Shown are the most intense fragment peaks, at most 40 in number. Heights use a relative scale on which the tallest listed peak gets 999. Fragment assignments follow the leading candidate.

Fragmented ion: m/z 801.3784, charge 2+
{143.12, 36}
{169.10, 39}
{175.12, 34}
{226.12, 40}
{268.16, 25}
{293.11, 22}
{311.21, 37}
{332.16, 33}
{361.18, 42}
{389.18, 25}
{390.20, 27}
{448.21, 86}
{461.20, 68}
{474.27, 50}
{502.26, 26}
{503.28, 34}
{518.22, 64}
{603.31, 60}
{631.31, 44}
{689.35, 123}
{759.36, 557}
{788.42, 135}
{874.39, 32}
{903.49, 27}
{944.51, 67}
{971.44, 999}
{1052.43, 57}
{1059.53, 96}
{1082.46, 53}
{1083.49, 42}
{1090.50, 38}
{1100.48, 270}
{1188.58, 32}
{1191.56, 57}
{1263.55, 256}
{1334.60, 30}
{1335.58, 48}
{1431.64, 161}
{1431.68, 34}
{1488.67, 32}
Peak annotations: {"y1+": 175.12, "y4+": 448.21, "y7+": 759.36, "y8+": 874.39, "y9+": 971.44, "y10+": 1100.48, "y11+": 1263.55, "y13+": 1431.64, "y14+": 1488.67, "b3+": 268.16, "b5+": 502.26, "b6+": 631.31, "y10-H2O+": 1082.46, "a2+": 143.12, "a5+": 474.27, "a6+": 603.31, "internal-PA": 169.10, "internal-GPA": 226.12, "internal-YE": 293.11, "internal-PAY": 332.16, "internal-GPAY": 389.18, "internal-PAYE": 461.20}
Top candidate: IGPAYEPDPVDASDR (confidence 0.99)
Chemical formula: C69H104N18O26 | Calculated mass: 1600.7369 Da | Cleavages seen: 10 of 14 | From protein: Collagen-binding protein (APY09_03360, A0A0V8RZP8) | Taxon: Schaalia odontolytica | Neutral mass: 1600.742 Da | Order not fixed by the main ion series: P9-D11, A12-D14

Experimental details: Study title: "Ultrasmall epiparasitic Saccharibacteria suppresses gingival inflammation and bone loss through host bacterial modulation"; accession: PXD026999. Biological source: Schaalia odontolytica. Cells grown 24 h in BHI; SDS boiling, freeze-thaw and washes to purify cell walls; mutanolysin release of cell wall proteins; FASP trypsin digestion; C18 cleanup; nanoLC-MS/MS on Orbitrap Fusion. Conditions of this sample: material: cell wall; medium: brain heart infusion (BHI) broth; time: 24 h growth; extract: mutanolysin-released cell wall proteins. For digestion, trypsin was used. Measurements were performed with Orbitrap Fusion as the instrument.